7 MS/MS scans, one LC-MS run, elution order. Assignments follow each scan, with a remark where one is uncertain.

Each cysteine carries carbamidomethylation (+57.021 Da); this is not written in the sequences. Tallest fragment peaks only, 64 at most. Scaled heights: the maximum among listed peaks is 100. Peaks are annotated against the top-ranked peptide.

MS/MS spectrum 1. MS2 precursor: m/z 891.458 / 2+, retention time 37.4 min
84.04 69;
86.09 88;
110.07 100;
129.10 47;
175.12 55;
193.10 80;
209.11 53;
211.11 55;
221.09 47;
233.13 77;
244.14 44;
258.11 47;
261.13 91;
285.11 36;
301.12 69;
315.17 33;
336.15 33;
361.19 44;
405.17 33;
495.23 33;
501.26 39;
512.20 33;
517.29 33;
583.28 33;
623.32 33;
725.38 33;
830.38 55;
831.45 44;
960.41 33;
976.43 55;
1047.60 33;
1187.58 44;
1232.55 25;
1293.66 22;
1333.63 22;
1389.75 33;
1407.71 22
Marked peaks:
175.12,y1+ +R
361.19,y3+ +GE
517.29,y4+ +R
976.43,y8+
221.09,b2+ +GY
830.38,y7-NH3+
1333.63,y11-H2O+
193.10,a2+
84.04,E-H2O immonium
86.09,L/I immonium
Call: GYIPYVIENTDRGER 0.90
Mods: none | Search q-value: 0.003 | Protein match: ATP-dependent Clp protease proteolytic subunit (clpP, P56156) | Residues: 3-17 | Taxon: Helicobacter pylori | Neutral mass: 1780.901 Da

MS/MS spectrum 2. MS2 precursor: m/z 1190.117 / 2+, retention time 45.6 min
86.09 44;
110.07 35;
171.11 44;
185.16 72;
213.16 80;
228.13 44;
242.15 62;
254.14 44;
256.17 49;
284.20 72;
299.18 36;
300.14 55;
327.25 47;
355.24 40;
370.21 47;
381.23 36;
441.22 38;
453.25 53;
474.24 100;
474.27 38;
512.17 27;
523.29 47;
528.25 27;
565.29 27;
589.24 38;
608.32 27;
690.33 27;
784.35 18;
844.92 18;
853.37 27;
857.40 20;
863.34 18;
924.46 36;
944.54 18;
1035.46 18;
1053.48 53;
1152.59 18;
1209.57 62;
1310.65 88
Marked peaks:
474.24,y4+
690.33,y6+ +TD
853.37,y7+ +Y
1053.48,y9+ +EA
1209.57,y11+ +GV
213.16,b2+ +LV
284.20,b3+ +A
355.24,b4+ +A
1035.46,y9-H2O+
1152.59,b12-H2O+
185.16,a2+
327.25,a4+
242.15,int(VAA)
256.17,int(AAI)
299.18,int(AIN)
370.21,int(AAIN)
Call: LVAAINAVTSETGVEAYTDQNGR 0.90
Mods: none | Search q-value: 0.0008 | Neutral mass: 2378.219 Da

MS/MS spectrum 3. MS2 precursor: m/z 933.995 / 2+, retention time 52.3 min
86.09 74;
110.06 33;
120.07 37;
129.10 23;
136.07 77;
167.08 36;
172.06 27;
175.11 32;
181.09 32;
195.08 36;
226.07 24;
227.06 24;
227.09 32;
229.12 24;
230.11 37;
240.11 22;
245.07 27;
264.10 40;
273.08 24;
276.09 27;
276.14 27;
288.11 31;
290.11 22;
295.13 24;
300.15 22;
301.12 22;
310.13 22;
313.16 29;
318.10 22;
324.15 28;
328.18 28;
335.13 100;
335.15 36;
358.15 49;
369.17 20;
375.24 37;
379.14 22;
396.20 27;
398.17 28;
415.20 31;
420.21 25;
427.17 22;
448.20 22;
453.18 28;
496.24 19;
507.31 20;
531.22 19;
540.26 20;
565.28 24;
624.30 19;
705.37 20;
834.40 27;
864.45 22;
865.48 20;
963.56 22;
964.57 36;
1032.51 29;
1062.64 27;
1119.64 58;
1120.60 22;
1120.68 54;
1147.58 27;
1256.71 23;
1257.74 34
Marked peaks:
375.24,y3+ +SLR
864.45,y8+
963.56,y9+ +V
1062.64,y10+ +V
1119.64,y11+ +G
1256.71,y12+ +H
335.13,b3+ +NGY
705.37,y6-NH3+
318.10,b3-NH3+
1257.74,y12+ M+1
Call: NGYLYHGVVAAFAESLR 0.90
Mods: none | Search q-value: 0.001 | Protein match: Large ribosomal subunit protein uL18 (rplR, P56043) | Residues: 97-113 | Taxon: Helicobacter pylori | Neutral mass: 1865.975 Da

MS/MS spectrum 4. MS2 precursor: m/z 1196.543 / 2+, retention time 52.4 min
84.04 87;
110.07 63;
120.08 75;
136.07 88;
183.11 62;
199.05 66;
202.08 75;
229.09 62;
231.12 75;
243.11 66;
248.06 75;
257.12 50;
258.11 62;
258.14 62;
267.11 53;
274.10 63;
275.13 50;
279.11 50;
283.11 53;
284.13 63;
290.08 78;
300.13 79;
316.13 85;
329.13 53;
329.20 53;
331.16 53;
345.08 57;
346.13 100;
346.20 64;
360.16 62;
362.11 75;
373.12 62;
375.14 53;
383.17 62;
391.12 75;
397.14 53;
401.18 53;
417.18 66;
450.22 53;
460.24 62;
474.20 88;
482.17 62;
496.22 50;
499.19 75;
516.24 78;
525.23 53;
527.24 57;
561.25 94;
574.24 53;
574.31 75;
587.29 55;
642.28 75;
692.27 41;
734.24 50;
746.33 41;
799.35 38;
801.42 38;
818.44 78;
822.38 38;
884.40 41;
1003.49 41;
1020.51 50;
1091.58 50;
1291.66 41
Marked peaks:
346.20,y3+ +AQK
460.24,y4+ +N
574.31,y5+ +N
818.44,y7+ +MI
1020.51,y9+ +SD
202.08,b2+ +NS
362.11,b3+ +C
258.14,y2-NH3+
801.42,y7-NH3+
1003.49,y9-NH3+
345.08,b3-NH3+
Call: NSCETFGAEFSAASDMINNAQK 0.45 or NSCETFGAEFSAASDMLNNAQK 0.45
Leucine and isoleucine cannot be told apart here.
Neutral mass: 2391.071 Da

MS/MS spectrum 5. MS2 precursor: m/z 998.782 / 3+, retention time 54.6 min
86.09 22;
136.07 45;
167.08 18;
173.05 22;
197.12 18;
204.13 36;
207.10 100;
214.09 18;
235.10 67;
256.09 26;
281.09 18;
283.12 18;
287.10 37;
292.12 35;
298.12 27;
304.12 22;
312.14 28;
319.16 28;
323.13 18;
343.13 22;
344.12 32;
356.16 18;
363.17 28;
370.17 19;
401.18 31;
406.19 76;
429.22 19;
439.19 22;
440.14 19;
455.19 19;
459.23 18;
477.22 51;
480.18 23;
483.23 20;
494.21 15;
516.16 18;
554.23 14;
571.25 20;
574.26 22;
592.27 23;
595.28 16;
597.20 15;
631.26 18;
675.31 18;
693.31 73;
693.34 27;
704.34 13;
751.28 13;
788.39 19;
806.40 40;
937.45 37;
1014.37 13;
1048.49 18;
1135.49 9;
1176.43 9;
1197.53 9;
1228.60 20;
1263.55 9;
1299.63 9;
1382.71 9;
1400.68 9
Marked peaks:
319.16,y3+ +DGK
406.19,y4+ +S
477.22,y5+ +A
592.27,y6+ +D
693.31,y7+ +T
806.40,y8+ +L
235.10,b2+ +SF
459.23,y5-H2O+
574.26,y6-H2O+
675.31,y7-H2O+
788.39,y8-H2O+
304.12,b3-H2O+
343.13,int(GNNG)
363.17,int(AYQ)
Call: SFSSSGNNGGNGNGNINTAYQM(+15.99)LTDASDGK 0.60
Neutral mass: 2993.324 Da

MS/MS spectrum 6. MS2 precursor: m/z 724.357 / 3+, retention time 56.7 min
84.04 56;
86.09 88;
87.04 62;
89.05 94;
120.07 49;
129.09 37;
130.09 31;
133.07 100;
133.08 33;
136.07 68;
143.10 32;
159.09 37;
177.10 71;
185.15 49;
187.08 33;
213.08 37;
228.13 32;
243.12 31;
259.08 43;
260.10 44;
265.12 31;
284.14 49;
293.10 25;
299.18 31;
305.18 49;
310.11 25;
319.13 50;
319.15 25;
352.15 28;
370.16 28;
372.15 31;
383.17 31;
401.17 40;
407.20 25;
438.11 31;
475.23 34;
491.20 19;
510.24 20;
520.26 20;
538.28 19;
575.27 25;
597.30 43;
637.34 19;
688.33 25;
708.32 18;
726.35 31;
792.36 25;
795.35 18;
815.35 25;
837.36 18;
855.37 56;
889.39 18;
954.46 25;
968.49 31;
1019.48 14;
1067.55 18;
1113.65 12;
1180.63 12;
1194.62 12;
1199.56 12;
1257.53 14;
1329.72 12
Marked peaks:
305.18,y3+ +SAK
597.30,y5+ +YE
726.35,y6+ +E
855.37,y7+ +E
968.49,y8+ +L
1067.55,y9+ +V
1180.63,y10+ +L
319.15,b3+ +NGF
792.36,b8+
130.09,y1-NH3+
708.32,y6-H2O+
837.36,y7-H2O+
Call: NGFVMGEGAGALVLEEYESAK 0.90
Mods: none | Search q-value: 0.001 | Neutral mass: 2170.049 Da

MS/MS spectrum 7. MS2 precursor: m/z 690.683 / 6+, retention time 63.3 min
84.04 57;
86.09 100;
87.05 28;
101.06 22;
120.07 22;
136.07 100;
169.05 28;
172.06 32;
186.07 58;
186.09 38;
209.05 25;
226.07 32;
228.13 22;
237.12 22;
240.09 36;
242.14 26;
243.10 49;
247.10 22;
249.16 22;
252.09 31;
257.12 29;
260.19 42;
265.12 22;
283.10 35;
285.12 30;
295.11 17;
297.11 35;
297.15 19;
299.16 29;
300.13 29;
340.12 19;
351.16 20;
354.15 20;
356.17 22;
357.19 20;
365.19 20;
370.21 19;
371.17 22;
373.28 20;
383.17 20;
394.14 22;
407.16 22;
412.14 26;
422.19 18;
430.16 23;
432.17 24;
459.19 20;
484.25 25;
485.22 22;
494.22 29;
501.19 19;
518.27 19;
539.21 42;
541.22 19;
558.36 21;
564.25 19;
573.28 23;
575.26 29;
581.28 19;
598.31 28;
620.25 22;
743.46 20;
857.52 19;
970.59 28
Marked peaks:
260.19,y2+ +LK
373.28,y3+ +L
558.36,y5+ +AN
743.46,y7+ +NA
970.59,y9+ +LN
243.10,b3+ +NGA
575.26,b7+
226.07,b3-NH3+
Call: NGASGTSDATGQNGQTYSQSAIQYLQGQQNILNNAANLLK 0.60
Neutral mass: 4138.054 Da

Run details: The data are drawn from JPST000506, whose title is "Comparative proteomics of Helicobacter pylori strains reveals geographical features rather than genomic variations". Sample conditions: organism: Helicobacter pylori. Enzymatic digestion was performed using trypsin.